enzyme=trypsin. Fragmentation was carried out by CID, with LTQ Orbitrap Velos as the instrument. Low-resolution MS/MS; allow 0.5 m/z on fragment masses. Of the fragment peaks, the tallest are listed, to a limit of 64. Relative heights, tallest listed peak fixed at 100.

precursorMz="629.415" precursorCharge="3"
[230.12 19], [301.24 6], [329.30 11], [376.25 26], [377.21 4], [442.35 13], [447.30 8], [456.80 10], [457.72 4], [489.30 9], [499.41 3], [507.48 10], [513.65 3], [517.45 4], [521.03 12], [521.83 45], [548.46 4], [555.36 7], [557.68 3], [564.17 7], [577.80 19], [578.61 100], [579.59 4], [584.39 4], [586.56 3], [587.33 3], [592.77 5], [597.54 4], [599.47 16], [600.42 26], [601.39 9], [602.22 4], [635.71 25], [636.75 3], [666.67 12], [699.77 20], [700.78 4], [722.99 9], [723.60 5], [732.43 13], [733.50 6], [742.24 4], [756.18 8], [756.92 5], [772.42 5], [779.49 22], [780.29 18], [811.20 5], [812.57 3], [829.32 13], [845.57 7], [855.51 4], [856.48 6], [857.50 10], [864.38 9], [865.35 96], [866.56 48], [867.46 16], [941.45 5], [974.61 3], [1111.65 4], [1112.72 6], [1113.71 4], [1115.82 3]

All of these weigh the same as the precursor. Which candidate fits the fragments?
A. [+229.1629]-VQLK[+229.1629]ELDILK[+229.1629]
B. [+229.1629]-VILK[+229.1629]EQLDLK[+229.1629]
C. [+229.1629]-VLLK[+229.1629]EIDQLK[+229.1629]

[+229.1629]-VLLK[+229.1629]EIDQLK[+229.1629], choice C. Match counts for b and y ions: 9 for A, 14 for B and 17 for C.

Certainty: 0.99
Interpreted peaks: 301.24 (a1); 329.30 (b1); 376.25 (y1); 377.21 (y1 isotope); 442.35 (b2); 456.80 (b4++); 489.30 (y2); 521.83 (b5++); 555.36 (b3); 577.80 (b6++); 599.47 (y3-H2O); 600.42 (y3-NH3); 601.39 (y3-NH3 isotope); 635.71 (b7++); 666.67 (y7++); 699.77 (b8++); 722.99 (y8++); 732.43 (y4); 733.50 (y4 isotope); 756.18 (b9++); 779.49 (y9++); 845.57 (y5); 974.61 (y6)